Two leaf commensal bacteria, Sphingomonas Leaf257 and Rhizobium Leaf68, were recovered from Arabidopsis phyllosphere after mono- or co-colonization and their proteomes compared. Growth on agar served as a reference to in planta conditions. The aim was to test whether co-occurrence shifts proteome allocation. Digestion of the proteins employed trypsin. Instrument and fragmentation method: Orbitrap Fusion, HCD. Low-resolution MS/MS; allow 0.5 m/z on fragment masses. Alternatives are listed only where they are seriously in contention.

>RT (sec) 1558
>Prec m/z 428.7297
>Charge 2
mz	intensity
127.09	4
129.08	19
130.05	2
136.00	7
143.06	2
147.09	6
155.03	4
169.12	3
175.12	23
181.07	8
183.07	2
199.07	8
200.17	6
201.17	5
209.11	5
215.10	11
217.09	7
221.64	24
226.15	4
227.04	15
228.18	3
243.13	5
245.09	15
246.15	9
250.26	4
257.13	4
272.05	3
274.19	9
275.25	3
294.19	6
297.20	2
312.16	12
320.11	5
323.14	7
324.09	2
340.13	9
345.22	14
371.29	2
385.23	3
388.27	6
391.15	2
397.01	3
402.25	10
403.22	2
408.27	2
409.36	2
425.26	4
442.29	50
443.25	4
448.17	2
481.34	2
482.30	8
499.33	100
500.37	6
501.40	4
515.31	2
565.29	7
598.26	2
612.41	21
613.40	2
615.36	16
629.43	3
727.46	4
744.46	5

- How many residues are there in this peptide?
  Residue count: 8.

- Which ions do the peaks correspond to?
  175.12 [y1 +R] | 274.19 [y2 +V] | 345.22 [y3 +A] | 442.29 [y4 +P] | 221.64 [y4++] | 499.33 [y5 +G] | 612.41 [y6 +I] | 727.46 [y7 +D] | 245.09 [b2 +ED] | 257.13 [y2-NH3] | 425.26 [y4-NH3] | 482.30 [y5-NH3] | 227.04 [b2-H2O] | 340.13 [b3-H2O] | 565.29 [b6-H2O] | 217.09 [a2] | 443.25 [y4 isotope] | 500.37 [y5 isotope] | 613.40 [y6 isotope]

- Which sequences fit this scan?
  EDIGPAVR (confidence 0.99)

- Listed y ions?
  y1, y2, y3, y4, y5, y6 and y7.